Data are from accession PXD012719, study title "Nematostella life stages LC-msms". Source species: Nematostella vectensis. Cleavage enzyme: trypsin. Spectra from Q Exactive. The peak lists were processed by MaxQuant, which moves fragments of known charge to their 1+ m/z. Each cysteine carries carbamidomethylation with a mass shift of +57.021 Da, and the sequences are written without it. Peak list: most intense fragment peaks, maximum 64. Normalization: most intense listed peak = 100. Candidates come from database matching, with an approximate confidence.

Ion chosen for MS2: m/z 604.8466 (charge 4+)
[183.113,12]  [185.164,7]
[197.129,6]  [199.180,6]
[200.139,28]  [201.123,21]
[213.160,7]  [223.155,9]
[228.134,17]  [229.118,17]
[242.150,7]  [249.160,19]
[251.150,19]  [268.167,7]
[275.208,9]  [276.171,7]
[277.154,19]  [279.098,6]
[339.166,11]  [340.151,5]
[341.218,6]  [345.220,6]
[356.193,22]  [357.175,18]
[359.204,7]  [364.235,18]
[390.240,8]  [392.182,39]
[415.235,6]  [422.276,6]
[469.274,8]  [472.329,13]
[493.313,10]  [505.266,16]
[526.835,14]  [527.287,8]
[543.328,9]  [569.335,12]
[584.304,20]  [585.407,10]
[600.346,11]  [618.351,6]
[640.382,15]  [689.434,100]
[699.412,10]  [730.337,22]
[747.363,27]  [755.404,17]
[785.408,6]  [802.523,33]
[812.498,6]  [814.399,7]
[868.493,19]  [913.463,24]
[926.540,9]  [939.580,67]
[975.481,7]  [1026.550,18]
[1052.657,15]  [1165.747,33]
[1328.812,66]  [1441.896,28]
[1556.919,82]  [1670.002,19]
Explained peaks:
197.13  internal PV
200.14  a2
201.12  internal LD-CO
223.16  internal IH-CO
228.13  b2
229.12  internal LD
242.15  internal LQ
249.16  internal YL-CO
251.15  internal IH
268.17  internal PVA
275.21  y2
276.17  internal FK
277.15  internal YL
279.10  internal DY
339.17  b3-NH3
345.22  y6++
356.19  b3
357.18  internal QLD
364.24  internal LIH
390.24  internal LYL
392.18  internal LDY
415.24  internal PVAF
422.28  y3
469.27  b4
493.31  y4
505.27  internal LDYL
526.84  y9++
543.33  internal PVAFK
584.30  b5
600.35  parent-H2O++++
689.43  y6
730.34  b6-NH3
747.36  b6
802.52  y7
939.58  y8
975.48  b8
1052.66  y9
1165.75  y10
1328.81  y11
1441.90  y12
1556.92  y13
1670.00  y14
Possible identities:
1. NLQLDYLDLYLIHIPVAFKK (0.99)
Modified residues: none
Elemental formula: C117H182N26O29
Precursor mass error: +0.3 ppm
Intensity explained: 80%
Bond coverage: 16 of 19
Observed mass: 2415.357 Da
Order not fixed by the main ion series: N1-L2, P15-V16